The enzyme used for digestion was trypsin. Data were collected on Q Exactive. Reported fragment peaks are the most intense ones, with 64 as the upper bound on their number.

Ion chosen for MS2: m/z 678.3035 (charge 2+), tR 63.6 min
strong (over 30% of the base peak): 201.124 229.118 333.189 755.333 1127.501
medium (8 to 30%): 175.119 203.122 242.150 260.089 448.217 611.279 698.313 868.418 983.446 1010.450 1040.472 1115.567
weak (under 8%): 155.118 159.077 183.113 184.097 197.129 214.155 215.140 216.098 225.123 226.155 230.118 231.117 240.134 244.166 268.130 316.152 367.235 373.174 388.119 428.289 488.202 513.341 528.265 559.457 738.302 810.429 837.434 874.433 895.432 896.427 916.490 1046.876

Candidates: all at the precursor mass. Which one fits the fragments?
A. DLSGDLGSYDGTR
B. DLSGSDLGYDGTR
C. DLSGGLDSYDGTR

DLSGDLGSYDGTR (A). b and y ions with a match: 14 for A, 11 for B and 11 for C.

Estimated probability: 90%
Peaks accounted for: a2 = 201.124, y7 = 755.333, y3 = 333.189, y11 = 1127.501, b2 = 229.118, y8 = 868.418, int. SGD = 260.089, y10 = 1040.472, y6 = 698.313, y5 = 611.279, y4 = 448.217, y9 = 983.446, y1 = 175.119, b5 = 488.202, b4 = 373.174, b3 = 316.152, y7-NH3 = 738.302, int. GT = 159.077